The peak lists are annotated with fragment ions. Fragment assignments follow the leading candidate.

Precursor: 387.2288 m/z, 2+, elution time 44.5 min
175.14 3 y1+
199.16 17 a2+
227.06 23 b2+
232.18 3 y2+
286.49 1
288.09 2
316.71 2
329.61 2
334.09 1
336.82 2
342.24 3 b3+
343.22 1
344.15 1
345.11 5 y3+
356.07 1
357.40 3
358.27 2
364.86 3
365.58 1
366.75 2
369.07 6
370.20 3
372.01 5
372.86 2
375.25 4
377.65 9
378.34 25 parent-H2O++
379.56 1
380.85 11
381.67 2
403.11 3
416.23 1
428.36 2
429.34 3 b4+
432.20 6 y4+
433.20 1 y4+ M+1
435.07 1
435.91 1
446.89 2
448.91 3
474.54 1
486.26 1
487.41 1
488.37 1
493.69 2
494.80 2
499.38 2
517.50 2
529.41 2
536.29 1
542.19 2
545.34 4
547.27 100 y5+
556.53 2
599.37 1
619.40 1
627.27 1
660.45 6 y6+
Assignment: ILDSIGR (prob. 0.99)
Mods: none | Chemical formula: C33H60N10O11 | Theoretical neutral mass: 772.4443 Da | Share of listed intensity explained: 65% | Peptide ends: one end was not made by the enzyme

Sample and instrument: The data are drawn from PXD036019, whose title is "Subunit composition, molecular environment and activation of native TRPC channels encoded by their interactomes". The study's record names Mus musculus and Rattus norvegicus. Recorded for this sample: material: brain plasma membrane-enriched fraction; genotype: wild type; extract: solubilised in ComplexioLyte CL-91. Protein digestion was performed with trypsin. Fragmented using CID. Low-resolution MS/MS; allow 0.5 m/z on fragment masses.